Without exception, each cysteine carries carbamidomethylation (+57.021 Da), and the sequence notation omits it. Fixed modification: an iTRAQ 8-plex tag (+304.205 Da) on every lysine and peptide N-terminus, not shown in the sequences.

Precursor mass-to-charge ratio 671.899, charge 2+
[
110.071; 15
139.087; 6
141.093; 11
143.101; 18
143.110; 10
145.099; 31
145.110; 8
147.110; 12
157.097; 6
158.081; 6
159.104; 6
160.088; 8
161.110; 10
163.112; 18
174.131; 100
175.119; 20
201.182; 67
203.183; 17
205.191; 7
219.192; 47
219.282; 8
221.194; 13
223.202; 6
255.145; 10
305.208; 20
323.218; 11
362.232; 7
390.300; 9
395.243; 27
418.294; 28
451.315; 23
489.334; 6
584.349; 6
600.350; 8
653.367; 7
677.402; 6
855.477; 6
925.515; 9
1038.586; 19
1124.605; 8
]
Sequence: LAGMSQK
Estimated confidence: 0.80
Lower-ranked matches: LASQGMK (confidence 0.10)
Another sequence also explains some of the peaks.
Neutral mass: 1341.783 Da
Marked peaks (best match):
* 451.32 = y1
* 925.52 = y6
* 418.29 = b1
* 489.33 = b2
* 677.40 = b4
* 390.30 = a1

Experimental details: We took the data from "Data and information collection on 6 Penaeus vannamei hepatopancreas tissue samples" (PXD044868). The sample was obtained from Penaeus vannamei. Conditions of this sample: material: hepatopancreas; treatment: white spot syndrome virus infection; time: 12 h post infection. The proteins underwent trypsin digestion. MS/MS acquired on Q Exactive HF.